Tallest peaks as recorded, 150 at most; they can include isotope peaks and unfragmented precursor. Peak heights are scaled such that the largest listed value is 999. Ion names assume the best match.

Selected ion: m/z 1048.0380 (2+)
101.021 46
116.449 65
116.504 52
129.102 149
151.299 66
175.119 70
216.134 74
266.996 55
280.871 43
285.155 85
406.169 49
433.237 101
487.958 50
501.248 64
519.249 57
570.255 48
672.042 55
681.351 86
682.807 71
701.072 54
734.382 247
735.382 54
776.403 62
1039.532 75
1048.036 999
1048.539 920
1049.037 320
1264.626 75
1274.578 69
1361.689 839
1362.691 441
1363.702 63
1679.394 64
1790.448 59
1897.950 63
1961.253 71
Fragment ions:
mz,ion
129.102,a2
216.134,int(SK)
285.155,b3
433.237,y4
501.248,b5-H2O
519.249,b5
681.351,y12(2+)
734.382,b7
735.382,b7 isotope
1039.532,prec-NH3(2+)
1048.036,prec(2+)
1048.539,prec(2+) isotope
1049.037,prec(2+) 2nd isotope
1264.626,y11
1361.689,y12
1362.691,y12 isotope
1363.702,y12 2nd isotope
Top hit: VGQSFSKPPTEDLLYSQAK (0.90)
Mods: none | Molecular formula: C94H147N23O31 | Calculated monoisotopic mass: 2094.0633 Da | Mass error: -0.9 ppm | Cleavages seen: 5 of 18 | From protein: SAM domain-containing protein (AXG93_223s1130, A0A176W5G7) | Protein positions: 175-193 | Organism: Marchantia polymorpha | Observed mass: 2094.061 Da | Order not fixed by the main ion series: V1-Q3, S4-F5, S6-K7, P9-Y15, S16-K19

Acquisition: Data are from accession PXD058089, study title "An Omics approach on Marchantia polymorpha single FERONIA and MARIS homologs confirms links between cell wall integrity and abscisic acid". Source species: Marchantia polymorpha. Proteins were digested with trypsin. The fragmentation method was HCD, and the measurements were made on Q Exactive Plus.